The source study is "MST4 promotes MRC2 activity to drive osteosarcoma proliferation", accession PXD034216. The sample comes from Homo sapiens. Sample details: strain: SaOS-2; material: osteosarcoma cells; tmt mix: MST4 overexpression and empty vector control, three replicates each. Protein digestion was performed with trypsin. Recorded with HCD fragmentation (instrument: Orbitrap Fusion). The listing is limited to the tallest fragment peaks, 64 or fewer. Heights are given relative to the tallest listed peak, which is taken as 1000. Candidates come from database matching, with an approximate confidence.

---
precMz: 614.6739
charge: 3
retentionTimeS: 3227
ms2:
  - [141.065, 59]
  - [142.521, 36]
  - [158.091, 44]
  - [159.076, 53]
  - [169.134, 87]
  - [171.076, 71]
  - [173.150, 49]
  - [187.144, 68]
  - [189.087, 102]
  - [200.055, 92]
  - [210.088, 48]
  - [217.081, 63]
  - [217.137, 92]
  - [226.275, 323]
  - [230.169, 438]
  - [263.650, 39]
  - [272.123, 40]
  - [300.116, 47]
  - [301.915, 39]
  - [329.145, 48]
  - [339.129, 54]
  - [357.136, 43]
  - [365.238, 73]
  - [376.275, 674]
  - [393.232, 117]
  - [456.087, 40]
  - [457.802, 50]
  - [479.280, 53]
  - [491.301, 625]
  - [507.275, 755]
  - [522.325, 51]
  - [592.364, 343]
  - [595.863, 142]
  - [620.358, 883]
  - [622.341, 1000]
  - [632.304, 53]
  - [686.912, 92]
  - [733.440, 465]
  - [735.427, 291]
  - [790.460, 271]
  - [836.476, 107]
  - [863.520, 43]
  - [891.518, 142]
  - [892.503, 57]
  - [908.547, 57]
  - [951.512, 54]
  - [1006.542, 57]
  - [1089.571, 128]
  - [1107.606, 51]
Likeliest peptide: (tmt)-YNILGTN(deam)TIMDK(tmt)
Conf.: very strong
Mass error: -0.6 ppm
Share of listed intensity explained: 80%
Cleavages seen: 11 of 11
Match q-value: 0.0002
Annotation:
- 376.275: y1 +K(tmt)
- 491.301: y2 +D
- 622.341: y3 +M
- 735.427: y4 +I
- 836.476: y5 +T
- 951.512: y6 +N(deam)
- 393.232: b1 +(tmt)-Y
- 507.275: b2 +N
- 620.358: b3 +I
- 733.440: b4 +L
- 790.460: b5 +G
- 891.518: b6 +T
- 1006.542: b7 +N(deam)
- 1107.606: b8 +T
- 1089.571: b8-H2O
- 365.238: a1
- 479.280: a2
- 592.364: a3
- 863.520: a6
- 141.065: internal GT-H2O
- 159.076: internal GT
- 189.087: internal TN(deam)-CO
- 217.081: internal TN(deam)
- 230.169: tag ion